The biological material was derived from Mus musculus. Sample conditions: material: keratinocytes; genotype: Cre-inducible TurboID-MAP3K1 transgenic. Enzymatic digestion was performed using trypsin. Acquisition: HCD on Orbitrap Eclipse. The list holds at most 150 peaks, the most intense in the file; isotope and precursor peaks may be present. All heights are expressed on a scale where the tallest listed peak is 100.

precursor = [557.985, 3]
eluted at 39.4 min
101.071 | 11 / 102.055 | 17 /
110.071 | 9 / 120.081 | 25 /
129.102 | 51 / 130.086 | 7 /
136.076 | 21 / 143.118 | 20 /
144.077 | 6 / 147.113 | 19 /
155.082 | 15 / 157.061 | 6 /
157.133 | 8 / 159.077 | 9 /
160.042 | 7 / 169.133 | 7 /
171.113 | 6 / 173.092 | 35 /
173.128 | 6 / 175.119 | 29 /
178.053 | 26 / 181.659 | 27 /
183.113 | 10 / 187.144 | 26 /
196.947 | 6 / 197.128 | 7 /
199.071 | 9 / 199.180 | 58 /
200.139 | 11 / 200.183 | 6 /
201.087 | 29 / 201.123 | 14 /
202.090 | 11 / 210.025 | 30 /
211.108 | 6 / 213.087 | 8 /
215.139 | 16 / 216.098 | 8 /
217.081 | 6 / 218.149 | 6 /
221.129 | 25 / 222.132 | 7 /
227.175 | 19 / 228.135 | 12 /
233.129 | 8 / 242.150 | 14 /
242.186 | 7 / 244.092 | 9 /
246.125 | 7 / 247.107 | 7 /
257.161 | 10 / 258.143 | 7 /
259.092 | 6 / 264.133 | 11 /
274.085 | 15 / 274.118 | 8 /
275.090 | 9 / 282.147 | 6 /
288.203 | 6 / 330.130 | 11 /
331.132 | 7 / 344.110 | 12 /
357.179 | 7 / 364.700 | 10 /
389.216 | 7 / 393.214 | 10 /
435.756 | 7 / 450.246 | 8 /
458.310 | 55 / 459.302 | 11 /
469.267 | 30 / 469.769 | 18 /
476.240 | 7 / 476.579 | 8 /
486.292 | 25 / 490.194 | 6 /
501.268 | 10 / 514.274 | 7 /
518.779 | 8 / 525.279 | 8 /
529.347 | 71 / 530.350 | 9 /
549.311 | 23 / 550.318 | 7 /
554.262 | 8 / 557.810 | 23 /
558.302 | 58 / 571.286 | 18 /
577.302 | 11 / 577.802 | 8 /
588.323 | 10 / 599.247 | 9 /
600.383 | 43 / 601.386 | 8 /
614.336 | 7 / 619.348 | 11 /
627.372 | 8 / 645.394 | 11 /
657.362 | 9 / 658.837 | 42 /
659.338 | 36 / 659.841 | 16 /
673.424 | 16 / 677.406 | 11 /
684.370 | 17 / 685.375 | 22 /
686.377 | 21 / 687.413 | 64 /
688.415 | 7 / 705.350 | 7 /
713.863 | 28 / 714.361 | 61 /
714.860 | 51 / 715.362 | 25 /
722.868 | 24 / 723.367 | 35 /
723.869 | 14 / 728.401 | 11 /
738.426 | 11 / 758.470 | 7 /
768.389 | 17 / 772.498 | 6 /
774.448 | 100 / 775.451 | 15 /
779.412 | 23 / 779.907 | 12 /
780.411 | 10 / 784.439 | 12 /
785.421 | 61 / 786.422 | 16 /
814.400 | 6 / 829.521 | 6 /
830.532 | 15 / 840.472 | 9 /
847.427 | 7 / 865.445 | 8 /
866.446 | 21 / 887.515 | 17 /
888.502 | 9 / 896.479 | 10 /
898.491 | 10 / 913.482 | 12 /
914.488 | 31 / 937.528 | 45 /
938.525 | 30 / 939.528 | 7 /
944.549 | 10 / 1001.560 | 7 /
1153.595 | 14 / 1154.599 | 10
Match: TLKAENAGLSSAAGLLR
Match confidence: almost certain
Could also be: none
Modifications: none; Theoretical neutral mass: 1670.9315 Da; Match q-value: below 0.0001; From protein: Transcription factor JunB (Junb, P09450); Location: 299-315; Neutral mass: 1670.933 Da
Ions assigned: 175.119 [y1 +R] | 288.203 [y2 +L] | 458.310 [y4 +GL] | 529.347 [y5 +A] | 600.383 [y6 +A] | 687.413 [y7 +S] | 774.448 [y8 +S] | 887.515 [y9 +L] | 944.549 [y10 +G] | 215.139 [b2 +TL] | 657.362 [b6] | 728.401 [b7 +A] | 364.700 [b7^2] | 785.421 [b8 +G] | 393.214 [b8^2] | 898.491 [b9 +L] | 435.756 [y9-NH3^2] | 197.128 [b2-H2O] | 768.389 [b8-NH3] | 684.370 [b15-NH3^2] | 187.144 [a2] | 242.150 [internal AGL] | 258.143 [internal GLS] | 102.055 [Imm-E] | 530.350 [y5 13C] | 601.386 [y6 13C] | 688.415 [y7 13C] | 775.451 [y8 13C] | 786.422 [b8 13C]